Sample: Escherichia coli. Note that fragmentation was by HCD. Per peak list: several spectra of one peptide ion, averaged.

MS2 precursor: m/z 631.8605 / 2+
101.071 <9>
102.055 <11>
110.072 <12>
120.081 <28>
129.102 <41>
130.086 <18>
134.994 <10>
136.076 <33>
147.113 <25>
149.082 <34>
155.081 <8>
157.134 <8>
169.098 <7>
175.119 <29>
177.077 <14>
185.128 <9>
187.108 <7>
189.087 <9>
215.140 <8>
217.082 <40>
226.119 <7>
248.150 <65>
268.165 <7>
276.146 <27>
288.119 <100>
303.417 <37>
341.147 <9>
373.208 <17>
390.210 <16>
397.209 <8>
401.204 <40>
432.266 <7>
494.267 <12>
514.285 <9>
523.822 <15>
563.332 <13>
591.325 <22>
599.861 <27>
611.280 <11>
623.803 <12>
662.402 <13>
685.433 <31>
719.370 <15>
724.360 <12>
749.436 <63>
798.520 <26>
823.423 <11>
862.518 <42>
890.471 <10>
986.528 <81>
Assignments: [(129.102, "y1-H2O"), (130.086, "y1-NH3"), (147.113, "y1"), (189.087, "a2"), (217.082, "b2"), (288.119, "b3"), (373.208, "a4"), (401.204, "b4"), (514.285, "b5"), (523.822, "y9^2"), (563.332, "y4"), (599.861, "prec-CH4SO^2"), (662.402, "y5"), (685.433, "y6-CH4SO"), (749.436, "y6"), (798.520, "y7-CH4SO"), (862.518, "y7")]
Putative IDs:
  TDALLSVIM(+15.99)RK [secure]
Calculated mass: 1261.7064 Da
Matched intensity: 47%
Order taken from the database: T1-D2, I8-R10